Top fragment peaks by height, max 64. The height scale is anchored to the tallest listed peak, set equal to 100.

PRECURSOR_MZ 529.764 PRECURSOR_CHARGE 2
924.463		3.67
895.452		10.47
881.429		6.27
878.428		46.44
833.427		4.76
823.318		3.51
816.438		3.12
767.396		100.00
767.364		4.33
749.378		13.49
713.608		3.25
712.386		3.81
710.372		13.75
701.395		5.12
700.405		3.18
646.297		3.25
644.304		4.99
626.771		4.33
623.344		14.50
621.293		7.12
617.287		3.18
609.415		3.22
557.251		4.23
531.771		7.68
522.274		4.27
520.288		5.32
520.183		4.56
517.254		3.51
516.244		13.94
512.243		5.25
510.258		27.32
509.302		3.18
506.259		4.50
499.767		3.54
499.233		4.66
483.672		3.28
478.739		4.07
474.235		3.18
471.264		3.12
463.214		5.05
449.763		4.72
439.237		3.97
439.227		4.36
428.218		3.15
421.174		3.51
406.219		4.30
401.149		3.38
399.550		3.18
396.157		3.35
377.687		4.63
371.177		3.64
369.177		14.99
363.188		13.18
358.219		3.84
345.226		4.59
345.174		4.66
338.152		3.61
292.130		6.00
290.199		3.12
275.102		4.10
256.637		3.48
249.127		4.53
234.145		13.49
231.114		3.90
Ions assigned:
  234.145 y2
  363.188 y3
  510.258 y4
  623.344 y5
  710.372 y6
  767.396 y7
  895.452 y8
  292.130 b2
  345.174 y3-H2O
  749.378 y7-H2O
  878.428 y8-NH3
  439.227 y8-H2O++
  275.102 b2-NH3
Matches:
* YQGSLFESK (99%)
Mods: none; Elemental formula: C48H71N11O16; Calculated monoisotopic mass: 1057.5080 Da; Intensity explained: 54%; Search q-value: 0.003; Stretches of unproven order: S8-K9

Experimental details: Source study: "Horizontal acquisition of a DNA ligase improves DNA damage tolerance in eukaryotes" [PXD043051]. Origin (species): Adineta vaga. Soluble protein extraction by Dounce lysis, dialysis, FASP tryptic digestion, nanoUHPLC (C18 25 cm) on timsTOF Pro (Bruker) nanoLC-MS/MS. Sample conditions: material: whole animal soluble protein extract. Enzymatic digestion was performed using trypsin. Measurements were performed with timsTOF Pro as the instrument.